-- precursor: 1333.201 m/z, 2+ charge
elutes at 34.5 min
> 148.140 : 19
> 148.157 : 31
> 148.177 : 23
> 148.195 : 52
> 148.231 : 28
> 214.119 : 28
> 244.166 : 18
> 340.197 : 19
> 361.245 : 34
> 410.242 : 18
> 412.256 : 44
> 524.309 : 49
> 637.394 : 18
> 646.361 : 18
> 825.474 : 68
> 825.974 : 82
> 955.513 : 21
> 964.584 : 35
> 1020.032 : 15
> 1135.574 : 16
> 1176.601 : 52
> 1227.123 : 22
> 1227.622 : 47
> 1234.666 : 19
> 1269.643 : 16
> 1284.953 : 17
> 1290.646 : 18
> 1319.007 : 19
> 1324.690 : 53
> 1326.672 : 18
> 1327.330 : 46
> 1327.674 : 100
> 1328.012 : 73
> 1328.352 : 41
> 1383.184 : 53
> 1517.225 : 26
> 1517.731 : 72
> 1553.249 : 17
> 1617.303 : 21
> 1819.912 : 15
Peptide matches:
#1 LVTPNKNYSITEAVETMKSFPAPK (0.90)
PTMs: none | Formula: C120H193N29O37S | Calculated monoisotopic mass: 2664.3833 Da | Share of listed intensity explained: 19% | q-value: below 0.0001 | Source protein: Large ribosomal subunit protein uL1 (rplA, B2UQY5) | Position in protein: 15-38 | Protein's organism: Akkermansia muciniphila | Observed mass: 2664.387 Da
Marked peaks:
1324.690 → prec-NH3++
1176.601 → y21++
1227.622 → y22++ 13C
412.256 → y4+
1227.123 → y22++
244.166 → y2+
646.361 → y6+
1135.574 → y10+

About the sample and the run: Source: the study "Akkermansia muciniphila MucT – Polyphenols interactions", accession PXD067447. Sample: Akkermansia muciniphila ATCC BAA-835. Conditions of this sample: strain: MucT (ATCC BAA-835); material: cells; medium: basal medium; treatment: vehicle control; time: 12 h. Digested with trypsin. Recorded with HCD fragmentation (instrument: Orbitrap Exploris 480).